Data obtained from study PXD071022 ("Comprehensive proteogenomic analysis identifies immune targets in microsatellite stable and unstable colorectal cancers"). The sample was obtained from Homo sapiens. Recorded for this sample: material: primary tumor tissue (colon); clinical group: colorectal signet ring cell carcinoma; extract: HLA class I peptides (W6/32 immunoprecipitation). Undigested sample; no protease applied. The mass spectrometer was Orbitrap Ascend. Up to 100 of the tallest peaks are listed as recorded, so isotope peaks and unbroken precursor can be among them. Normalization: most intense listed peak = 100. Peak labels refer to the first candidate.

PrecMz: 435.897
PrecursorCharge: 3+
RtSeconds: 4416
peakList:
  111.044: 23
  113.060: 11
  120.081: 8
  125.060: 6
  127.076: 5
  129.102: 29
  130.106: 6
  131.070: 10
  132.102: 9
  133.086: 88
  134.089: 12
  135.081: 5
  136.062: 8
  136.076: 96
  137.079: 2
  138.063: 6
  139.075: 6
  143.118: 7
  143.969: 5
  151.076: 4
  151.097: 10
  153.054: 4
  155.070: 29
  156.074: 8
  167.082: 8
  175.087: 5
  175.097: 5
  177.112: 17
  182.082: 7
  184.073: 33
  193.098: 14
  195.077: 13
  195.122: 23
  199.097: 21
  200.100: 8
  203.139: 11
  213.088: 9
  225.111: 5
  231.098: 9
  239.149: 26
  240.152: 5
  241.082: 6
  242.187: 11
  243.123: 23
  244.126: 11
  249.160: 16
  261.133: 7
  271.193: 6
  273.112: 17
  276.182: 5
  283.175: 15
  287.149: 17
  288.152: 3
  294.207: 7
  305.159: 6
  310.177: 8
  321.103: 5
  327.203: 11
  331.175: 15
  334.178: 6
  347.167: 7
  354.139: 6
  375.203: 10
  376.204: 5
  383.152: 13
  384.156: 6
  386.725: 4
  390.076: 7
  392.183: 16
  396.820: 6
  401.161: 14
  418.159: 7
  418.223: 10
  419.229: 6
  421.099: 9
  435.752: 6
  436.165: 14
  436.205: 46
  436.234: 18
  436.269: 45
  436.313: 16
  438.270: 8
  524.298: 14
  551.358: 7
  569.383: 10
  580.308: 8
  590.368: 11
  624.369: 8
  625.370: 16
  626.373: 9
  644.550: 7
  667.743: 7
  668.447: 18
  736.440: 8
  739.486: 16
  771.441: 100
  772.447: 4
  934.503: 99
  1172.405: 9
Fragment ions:
- 771.441: y_6
- 934.503: y_7
- 136.076: Imm-Y
- 524.298: y_8++
- 231.098: a_2
- 310.177: y_2
- 438.270: y_3
- 580.308: y_9-NH3++
- 551.358: y_4
- 182.082: y_1
- 384.156: int(YGY)
- 334.178: int(LYG)
- 241.082: b_2-H2O
- 276.182: y_4++
- 772.447: y_6 iso1
- 137.079: Imm-Y iso1
Plausible peptides:
  EELYGYLKKY 99%
Mods: none | Calculated mass: 1304.6653 Da | Explained intensity: 27% | Order taken from the database: G5-Y6